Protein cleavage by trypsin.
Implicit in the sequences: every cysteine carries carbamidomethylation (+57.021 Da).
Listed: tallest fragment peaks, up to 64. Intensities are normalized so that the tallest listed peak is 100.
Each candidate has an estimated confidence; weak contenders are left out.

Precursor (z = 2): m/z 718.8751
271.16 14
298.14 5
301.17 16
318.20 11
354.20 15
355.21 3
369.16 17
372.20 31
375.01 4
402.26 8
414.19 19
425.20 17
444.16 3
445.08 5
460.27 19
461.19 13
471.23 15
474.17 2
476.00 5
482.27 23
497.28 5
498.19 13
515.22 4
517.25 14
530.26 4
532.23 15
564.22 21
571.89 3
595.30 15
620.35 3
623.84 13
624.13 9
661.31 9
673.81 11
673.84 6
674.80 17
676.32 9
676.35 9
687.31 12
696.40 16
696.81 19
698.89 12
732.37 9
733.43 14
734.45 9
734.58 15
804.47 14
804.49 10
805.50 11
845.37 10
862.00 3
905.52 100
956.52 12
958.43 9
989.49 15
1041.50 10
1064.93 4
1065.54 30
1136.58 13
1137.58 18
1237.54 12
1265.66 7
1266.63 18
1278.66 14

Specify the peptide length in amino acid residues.
Its length is 13 residues.

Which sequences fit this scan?
  TAQACTALAFNLR: 99%

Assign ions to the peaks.
620.35 = y5; 733.43 = y6; 804.47 = y7; 905.52 = y8; 1065.54 = y9; 1136.58 = y10; 1137.58 = y10 13C

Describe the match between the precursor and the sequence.
Using the theoretical m/z of 718.8694, one obtains an error of +8.0 ppm.

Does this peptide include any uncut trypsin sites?
No.